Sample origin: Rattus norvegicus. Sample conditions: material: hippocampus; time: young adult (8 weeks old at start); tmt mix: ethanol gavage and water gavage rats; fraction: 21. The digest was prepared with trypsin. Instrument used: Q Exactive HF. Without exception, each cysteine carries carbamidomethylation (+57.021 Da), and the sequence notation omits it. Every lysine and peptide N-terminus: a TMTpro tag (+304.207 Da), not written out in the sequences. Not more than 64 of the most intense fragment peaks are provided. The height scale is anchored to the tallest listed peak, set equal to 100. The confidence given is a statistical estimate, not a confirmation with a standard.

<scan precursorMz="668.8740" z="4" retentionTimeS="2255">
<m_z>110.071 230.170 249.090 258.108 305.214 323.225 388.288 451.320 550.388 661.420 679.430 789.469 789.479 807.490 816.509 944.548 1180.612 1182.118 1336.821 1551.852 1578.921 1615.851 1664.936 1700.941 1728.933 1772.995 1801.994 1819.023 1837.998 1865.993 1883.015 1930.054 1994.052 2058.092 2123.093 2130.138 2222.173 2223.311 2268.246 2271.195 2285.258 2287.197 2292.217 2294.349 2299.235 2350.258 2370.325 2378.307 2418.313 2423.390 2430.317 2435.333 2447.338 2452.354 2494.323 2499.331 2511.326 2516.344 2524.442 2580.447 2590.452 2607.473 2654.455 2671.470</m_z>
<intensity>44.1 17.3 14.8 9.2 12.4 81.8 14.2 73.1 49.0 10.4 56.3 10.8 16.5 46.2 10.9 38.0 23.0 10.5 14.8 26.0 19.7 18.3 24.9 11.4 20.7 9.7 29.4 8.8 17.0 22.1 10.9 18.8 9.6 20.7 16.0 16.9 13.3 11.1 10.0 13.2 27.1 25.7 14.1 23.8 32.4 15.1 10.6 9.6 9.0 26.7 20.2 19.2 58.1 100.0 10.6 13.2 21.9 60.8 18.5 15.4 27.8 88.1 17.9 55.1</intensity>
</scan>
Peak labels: {"y1": 451.320, "y2": 550.388, "y3": 679.430, "y4": 807.490, "y5": 944.548, "b9": 1615.851, "b10": 1728.933, "b11": 1865.993, "b12": 1994.052, "b13": 2123.093, "b14": 2222.173, "y3-H2O": 661.420, "y4-H2O": 789.479, "b9-CH4SO": 1551.852, "b10-CH4SO": 1664.936, "b11-CH4SO": 1801.994, "b12-CH4SO": 1930.054, "a10": 1700.941, "a11": 1837.998, "imm H": 110.071, "intact tag": 305.214}
Ranked matches:
#1 M[Oxidation]TEADKVSELHQEVK (fairly confident, 90%)
Modified residues: oxidation on M1; Monoisotopic mass: 2671.4673 Da; Precursor mass error: -0.1 ppm; Backbone bonds with an ion: 6 of 14; Source protein: Protein kinase C and casein kinase substrate in neurons protein 1 (Pacsin1, Q9Z0W5); Location: 85-99; Observed mass: 2671.467 Da